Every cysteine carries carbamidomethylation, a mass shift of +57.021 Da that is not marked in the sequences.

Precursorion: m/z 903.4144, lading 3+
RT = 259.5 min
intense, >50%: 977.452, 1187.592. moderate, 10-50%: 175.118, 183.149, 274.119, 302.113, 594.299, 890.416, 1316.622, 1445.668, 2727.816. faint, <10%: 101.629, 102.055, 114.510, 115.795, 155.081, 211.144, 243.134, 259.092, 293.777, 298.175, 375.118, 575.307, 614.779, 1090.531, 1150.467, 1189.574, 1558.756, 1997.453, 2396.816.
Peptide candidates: {"DWECMNSLLLEEPLSGEEALTDR isolated at M+1": 0.85}
Modified residues: only the fixed ones
Elemental formula: C114H179N29O43S2
Residues the ladder does not order: D1-W2, E3-L9, G16-E18, A19-D22
Assigned peaks:
* 102.055 = immonium E
* 175.118 = y1
* 183.149 = internal-PL-CO
* 211.144 = internal-PL
* 243.134 = internal-LE
* 259.092 = internal-EE
* 274.119 = a2
* 298.175 = internal-PLS
* 302.113 = b2
* 575.307 = y5
* 594.299 = y11^2
* 890.416 = y8
* 977.452 = y9
* 1090.531 = y10
* 1187.592 = y11
* 1316.622 = y12
* 1445.668 = y13
* 1558.756 = y14

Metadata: Source species: Homo sapiens. Proteolysis: trypsin. The fragmentation method was HCD.